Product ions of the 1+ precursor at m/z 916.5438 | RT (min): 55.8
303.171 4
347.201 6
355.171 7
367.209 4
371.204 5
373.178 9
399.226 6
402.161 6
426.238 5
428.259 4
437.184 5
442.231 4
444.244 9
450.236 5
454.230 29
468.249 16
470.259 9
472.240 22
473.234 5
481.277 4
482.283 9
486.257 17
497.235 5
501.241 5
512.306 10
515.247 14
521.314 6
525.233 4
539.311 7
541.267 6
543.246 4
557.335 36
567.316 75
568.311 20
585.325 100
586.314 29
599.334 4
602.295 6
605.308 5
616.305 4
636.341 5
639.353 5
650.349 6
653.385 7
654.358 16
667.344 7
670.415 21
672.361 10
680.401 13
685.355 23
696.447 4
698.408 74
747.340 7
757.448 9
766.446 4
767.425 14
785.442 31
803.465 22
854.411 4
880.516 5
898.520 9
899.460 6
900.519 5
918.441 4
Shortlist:
* IPTSSVLSL | medium
* EIKDVLSL | very low
Precursor neutral mass: 915.537 Da
Assigned peaks under the best match:
303.171 4 ?
347.201 6 ?
355.171 7 ?
367.209 4 ?
371.204 5 ?
373.178 9 int. PTSS
399.226 6 b4
402.161 6 ?
426.238 5 ?
428.259 4 ?
437.184 5 ?
442.231 4 ?
444.244 9 ?
450.236 5 ?
454.230 29 ?
468.249 16 b5-H2O
470.259 9 ?
472.240 22 int. PTSSV
473.234 5 ?
481.277 4 ?
482.283 9 ?
486.257 17 b5
497.235 5 ?
501.241 5 ?
512.306 10 ?
515.247 14 ?
521.314 6 ?
525.233 4 ?
539.311 7 ?
541.267 6 ?
543.246 4 ?
557.335 36 a6
567.316 75 b6-H2O
568.311 20 b6-H2O M+1
585.325 100 b6
586.314 29 ?
599.334 4 ?
602.295 6 ?
605.308 5 ?
616.305 4 ?
636.341 5 ?
639.353 5 ?
650.349 6 ?
653.385 7 ?
654.358 16 ?
667.344 7 ?
670.415 21 a7
672.361 10 ?
680.401 13 b7-H2O
685.355 23 ?
696.447 4 ?
698.408 74 b7
747.340 7 ?
757.448 9 a8
766.446 4 ?
767.425 14 b8-H2O
785.442 31 b8
803.465 22 ?
854.411 4 ?
880.516 5 ?
898.520 9 prec-H2O
899.460 6 ?
900.519 5 ?
918.441 4 ?

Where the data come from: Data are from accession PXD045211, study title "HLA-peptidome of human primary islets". Organism: Homo sapiens. Recorded for this sample: material: pancreatic islets; clinical group: non-diabetic donor; treatment: none (untreated); extract: HLA class I-bound peptides (W6/32 immunoprecipitation). Prep note: protease digestion skipped. Note that the instrument was timsTOF SCP.